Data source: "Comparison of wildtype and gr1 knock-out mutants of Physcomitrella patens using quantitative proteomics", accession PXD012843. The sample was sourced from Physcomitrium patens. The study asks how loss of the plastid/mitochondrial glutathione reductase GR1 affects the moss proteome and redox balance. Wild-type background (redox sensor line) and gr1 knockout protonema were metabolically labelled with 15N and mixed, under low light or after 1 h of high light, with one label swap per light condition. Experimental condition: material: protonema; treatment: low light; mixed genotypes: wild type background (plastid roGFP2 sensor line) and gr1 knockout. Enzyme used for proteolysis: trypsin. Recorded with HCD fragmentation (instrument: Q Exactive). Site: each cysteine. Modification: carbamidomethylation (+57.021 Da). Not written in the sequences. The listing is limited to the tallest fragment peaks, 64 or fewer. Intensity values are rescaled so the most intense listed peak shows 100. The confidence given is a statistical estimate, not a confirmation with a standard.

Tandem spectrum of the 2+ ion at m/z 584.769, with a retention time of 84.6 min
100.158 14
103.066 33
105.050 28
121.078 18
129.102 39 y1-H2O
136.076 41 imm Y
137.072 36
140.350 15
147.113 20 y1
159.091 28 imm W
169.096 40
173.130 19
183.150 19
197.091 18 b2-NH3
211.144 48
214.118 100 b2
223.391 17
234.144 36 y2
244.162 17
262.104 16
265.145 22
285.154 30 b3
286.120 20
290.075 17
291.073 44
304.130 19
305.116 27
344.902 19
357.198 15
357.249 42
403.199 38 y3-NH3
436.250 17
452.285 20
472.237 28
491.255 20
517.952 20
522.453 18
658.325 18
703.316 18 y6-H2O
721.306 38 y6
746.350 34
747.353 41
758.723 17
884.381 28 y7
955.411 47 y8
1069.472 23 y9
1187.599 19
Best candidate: VNAYDEGWSK [0.65] or VNAYDDAWSK [0.25]
Different peptides fit this precursor.